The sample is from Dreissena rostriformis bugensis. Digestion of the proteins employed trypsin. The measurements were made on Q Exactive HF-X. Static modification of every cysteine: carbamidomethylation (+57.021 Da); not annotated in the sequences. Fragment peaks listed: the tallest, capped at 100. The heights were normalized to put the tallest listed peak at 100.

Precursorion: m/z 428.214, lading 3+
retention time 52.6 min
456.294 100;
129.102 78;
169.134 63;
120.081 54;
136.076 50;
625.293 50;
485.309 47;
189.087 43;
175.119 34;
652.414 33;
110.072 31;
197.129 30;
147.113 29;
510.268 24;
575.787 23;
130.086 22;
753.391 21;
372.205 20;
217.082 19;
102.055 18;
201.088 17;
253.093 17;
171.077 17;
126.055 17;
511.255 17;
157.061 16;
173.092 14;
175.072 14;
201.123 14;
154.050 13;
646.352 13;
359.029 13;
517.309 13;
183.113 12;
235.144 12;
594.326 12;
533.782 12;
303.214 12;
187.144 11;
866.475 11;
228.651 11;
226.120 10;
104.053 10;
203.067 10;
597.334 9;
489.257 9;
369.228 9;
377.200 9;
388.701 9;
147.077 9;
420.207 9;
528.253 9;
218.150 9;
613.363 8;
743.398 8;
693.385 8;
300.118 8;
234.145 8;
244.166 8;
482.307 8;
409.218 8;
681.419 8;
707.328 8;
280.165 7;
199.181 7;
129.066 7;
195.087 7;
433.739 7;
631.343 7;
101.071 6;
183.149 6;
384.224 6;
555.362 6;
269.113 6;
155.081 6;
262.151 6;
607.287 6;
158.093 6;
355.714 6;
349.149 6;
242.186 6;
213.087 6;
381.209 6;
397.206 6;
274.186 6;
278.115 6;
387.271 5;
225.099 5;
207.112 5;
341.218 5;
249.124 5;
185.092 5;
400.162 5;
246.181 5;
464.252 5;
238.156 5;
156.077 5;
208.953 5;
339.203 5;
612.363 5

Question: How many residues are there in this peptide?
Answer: 11 residues long.

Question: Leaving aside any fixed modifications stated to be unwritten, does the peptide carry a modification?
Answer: No, there is none to report.

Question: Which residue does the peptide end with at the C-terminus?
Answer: Arginine, symbol R.

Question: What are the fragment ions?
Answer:
* 175.119 = y1
* 262.151 = y2
* 409.218 = y3
* 510.268 = y4
* 625.293 = y5
* 753.391 = y6
* 377.200 = y6^2
* 866.475 = y7
* 433.739 = y7^2
* 533.782 = y9^2
* 217.082 = b2
* 158.093 = y1-NH3
* 607.287 = y5-H2O
* 489.257 = y8-H2O^2
* 189.087 = a2
* 102.055 = E immonium
* 120.081 = F immonium

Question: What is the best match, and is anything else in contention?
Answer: SEAELKDTFSR
Confidence: confident, 99%

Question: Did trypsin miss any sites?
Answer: 1 found, after K6.

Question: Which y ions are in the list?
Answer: y1, y2, y3, y4, y5, y6, y7 and y9.

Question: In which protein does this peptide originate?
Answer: RPN1 N-terminal domain-containing protein (DPMN_010339, A0A9D4S0V8, Dreissena polymorpha), residues 528 to 538.

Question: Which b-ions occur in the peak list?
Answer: b2.